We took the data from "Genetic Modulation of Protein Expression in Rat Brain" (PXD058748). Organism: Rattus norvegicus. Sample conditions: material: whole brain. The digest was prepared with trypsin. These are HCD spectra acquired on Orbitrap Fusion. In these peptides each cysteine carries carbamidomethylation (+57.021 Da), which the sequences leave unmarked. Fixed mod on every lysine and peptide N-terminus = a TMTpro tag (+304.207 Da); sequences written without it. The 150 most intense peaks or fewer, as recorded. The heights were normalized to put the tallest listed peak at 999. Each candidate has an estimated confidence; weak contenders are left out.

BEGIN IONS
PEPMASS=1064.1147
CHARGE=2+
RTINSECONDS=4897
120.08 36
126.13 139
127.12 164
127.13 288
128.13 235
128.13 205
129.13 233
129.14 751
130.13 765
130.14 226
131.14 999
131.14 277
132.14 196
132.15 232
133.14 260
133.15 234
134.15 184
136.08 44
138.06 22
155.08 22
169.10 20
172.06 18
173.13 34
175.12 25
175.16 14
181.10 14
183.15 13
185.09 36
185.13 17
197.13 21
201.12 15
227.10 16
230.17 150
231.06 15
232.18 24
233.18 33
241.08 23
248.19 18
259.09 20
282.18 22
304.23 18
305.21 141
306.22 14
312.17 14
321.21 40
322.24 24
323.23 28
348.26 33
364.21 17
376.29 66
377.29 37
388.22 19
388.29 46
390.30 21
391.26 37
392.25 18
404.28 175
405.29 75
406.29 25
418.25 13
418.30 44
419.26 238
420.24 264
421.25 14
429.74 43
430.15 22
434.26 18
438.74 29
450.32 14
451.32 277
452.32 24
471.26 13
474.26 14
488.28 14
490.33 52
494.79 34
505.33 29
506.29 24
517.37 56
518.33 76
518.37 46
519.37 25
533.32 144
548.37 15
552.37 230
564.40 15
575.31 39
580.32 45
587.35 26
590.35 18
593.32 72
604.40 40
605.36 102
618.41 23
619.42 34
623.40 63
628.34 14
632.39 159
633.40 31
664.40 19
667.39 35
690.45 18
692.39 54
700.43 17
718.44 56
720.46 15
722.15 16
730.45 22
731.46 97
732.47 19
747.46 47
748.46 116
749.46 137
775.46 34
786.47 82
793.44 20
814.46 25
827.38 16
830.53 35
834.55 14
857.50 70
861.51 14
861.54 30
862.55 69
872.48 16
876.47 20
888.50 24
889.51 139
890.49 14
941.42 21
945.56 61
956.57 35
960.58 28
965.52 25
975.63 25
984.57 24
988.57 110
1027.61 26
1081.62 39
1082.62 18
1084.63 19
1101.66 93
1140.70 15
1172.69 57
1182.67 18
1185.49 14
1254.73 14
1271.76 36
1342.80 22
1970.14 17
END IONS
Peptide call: DLVVVDTPGLFDTK
Confidence in the match: 0.99
Monoisotopic mass: 2126.2120 Da
Precursor error: +1.3 ppm
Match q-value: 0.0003
Protein: GIMAP9 (Gimap9, Q3ZAV4)
Residues: 58-71
Organism: Rattus norvegicus
Fragment assignments:
reporter ion: 131.14
reporter ion: 130.13
reporter ion: 129.14
reporter ion: 127.13
reporter ion: 131.14
y1: 451.32
b1: 420.24
reporter ion: 133.14
reporter ion: 128.13
reporter ion: 133.15
reporter ion: 129.13
reporter ion: 132.15
y2: 552.37
reporter ion: 130.14
reporter ion: 128.13
reporter ion: 132.14
reporter ion: 134.15
reporter ion: 127.12
b3: 632.39
b2: 533.32
tag ion: 305.21
reporter ion: 126.13
b4: 731.46
b6: 945.56
a3: 604.40
y7: 1081.62
imm(F): 120.08
b5: 830.53
y3: 667.39
b3 isotope: 633.40
a2: 505.33
y4: 814.46
y6: 984.57
y1 isotope: 452.32
b4 isotope: 732.47
a1: 392.25
y8: 1182.67
y7 isotope: 1082.62
b1 isotope: 421.25
tag ion isotope: 306.22